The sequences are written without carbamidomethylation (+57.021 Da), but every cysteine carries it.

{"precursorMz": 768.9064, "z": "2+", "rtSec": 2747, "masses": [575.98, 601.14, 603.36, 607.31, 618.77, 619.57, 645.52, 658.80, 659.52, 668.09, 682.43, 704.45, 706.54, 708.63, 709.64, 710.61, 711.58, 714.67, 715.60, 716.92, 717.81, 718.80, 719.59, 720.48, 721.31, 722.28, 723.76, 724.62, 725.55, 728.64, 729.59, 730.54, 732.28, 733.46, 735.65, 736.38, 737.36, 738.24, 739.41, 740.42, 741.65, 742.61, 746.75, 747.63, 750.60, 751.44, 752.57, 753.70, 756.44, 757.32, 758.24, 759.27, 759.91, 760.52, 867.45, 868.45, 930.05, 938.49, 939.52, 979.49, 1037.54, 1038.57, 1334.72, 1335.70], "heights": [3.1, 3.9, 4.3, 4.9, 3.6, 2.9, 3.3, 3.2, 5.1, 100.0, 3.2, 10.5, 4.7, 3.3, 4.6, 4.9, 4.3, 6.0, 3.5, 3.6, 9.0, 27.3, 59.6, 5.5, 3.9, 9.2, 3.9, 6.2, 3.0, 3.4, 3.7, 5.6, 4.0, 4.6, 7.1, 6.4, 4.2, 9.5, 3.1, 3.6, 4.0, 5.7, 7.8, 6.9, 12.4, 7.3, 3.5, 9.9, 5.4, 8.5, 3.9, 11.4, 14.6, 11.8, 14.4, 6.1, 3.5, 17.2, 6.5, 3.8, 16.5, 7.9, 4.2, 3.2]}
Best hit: TTPSIVAYTNKGER [firm, 99%]
Formula: C66H109N19O23 | Theoretical neutral mass: 1535.7944 Da | Precursor mass error: +2.5 ppm | Cleavages seen: 7 of 13 | Protein: Chaperone protein DnaK (dnaK, P0C922) | Protein positions: 35-48 | Organism: Borreliella burgdorferi | Measured neutral mass: 1535.798 Da
Interpreted peaks: {"603.36": "y5", "668.09": "y12(2+)", "704.45": "y6", "718.80": "y13(2+)", "759.91": "p-H2O(2+)", "867.45": "y7", "868.45": "y7 isotope", "938.49": "y8", "939.52": "y8 isotope", "1037.54": "y9", "1038.57": "y9 isotope"}

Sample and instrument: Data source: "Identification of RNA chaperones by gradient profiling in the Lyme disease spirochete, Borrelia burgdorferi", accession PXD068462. Sample organism: Borreliella burgdorferi. Gradient profiling of Borrelia burgdorferi lysate on a glycerol gradient to find RNA-binding proteins that co-sediment with small RNAs and nascent mRNAs. Proteins in each gradient fraction of one lysate were identified by label-free LC-MS/MS; candidate proteins were then tested for RNA chaperone activity in vitro. Conditions of this sample: run type: fraction series; strain: B31-5A4; material: cell lysate; medium: BSK-II medium; extract: glycerol gradient 10-40% fraction; fraction: fraction 1. Digestion protease: trypsin. The spectra come from LTQ Orbitrap Velos, and fragmentation was by CID. Expect fragment mass errors of up to 0.5 m/z.